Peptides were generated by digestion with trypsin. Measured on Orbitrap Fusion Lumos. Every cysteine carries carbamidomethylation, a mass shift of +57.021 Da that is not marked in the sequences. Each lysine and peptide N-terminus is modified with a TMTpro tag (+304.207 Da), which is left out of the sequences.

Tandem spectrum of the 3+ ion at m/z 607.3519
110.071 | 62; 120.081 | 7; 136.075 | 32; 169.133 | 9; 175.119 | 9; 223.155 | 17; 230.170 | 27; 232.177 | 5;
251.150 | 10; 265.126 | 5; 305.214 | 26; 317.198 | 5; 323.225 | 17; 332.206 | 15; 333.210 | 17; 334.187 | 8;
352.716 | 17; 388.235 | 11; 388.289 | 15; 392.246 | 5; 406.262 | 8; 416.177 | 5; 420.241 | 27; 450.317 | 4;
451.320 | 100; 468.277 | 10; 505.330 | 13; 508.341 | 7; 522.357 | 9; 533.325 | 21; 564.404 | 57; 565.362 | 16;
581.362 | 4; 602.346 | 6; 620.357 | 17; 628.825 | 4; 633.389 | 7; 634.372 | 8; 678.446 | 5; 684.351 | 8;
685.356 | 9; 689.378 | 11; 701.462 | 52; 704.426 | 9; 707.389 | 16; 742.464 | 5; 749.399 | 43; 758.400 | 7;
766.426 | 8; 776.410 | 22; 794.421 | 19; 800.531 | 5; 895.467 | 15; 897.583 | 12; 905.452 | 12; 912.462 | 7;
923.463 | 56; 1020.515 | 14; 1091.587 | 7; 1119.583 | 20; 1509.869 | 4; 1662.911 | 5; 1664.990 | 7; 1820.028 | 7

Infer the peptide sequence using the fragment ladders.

The precursor at m/z 607.3519 with charge 3+ has a neutral mass of 1819.034 Da.

y series, reading in from the C-terminus, initial value water plus a proton (19.018):
y1 451.320: +432.302 = K(+304.21)
y2 564.404: +113.084 = L/I
y3 701.462: +137.058 = H
y4 800.531: +99.069 = V
y5 897.583: +97.052 = P
From the last y ion to the intact peptide (MH+): 922.46 = a stretch of undetermined residues

b ions in order from the N-terminus, measured from a proton (1.007):
b1 420.241: +419.234 = D with the terminal +304.21
b2 533.325: +113.084 = L/I
b3 620.357: +87.032 = S
b4 707.389: +87.032 = S
b5 794.421: +87.032 = S
b6 923.463: +129.042 = E
b7 1020.515: +97.052 = P
b8 1119.583: +99.068 = V
Delta (MH+ - H2O - last b): 682.45 = a stretch of undetermined residues

DLSSSEPVHIK, calculated mass 1819.034 Da, is the peptide that was matched. The masses do not tell L from I, so that choice is not read from the ladders.

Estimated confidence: firm, 99%
Fragment assignments:
y1	451.320
Imm-H	110.071
y2	564.404
b6	923.463
y3	701.462
b1	420.241
tag ion	305.214
b5-H2O	776.410
b2	533.325
b8	1119.583
b5	794.421
HI-CO internal	223.155
b3	620.357
b4	707.389
a6	895.467
b7	1020.515
a2	505.330
b6-H2O	905.452
y5	897.583
b4-H2O	689.378
HI internal	251.150
PVH internal	334.187
a5	766.426
p	1820.028
a8	1091.587
b3-H2O	602.346
a1	392.246
y4	800.531
b9^2+	628.825